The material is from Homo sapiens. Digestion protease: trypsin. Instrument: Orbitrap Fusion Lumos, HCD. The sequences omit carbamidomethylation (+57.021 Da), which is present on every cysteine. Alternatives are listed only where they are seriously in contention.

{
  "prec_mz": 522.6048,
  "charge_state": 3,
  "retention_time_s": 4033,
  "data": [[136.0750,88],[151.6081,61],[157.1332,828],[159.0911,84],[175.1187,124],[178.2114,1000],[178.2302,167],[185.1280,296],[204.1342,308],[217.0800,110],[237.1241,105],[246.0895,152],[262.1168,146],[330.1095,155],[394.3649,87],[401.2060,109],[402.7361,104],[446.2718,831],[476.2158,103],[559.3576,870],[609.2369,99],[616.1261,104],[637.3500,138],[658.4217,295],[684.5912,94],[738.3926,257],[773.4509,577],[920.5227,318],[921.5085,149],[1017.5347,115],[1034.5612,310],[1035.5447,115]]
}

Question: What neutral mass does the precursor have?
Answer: 1564.793 Da, i.e. (m/z − 1.00728) × 3.

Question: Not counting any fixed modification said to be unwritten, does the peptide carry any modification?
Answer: Yes, this peptide has a diglycine remnant of ubiquitin on K11.

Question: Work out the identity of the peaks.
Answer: 204.13 is y2+, 446.27 is y3+, 559.36 is y4+, 658.42 is y5+, 773.45 is y6+, 920.52 is y7+, 1034.56 is y8+, 185.13 is b2+, 401.21 is b4+, 1017.53 is y8-NH3+, 157.13 is a2+, 217.08 is int DT, 246.09 is int MN, 262.12 is int NF, 476.22 is int NFDV

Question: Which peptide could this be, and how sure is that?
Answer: ALDTMNFDVIK(gg)GK
How sure: 0.99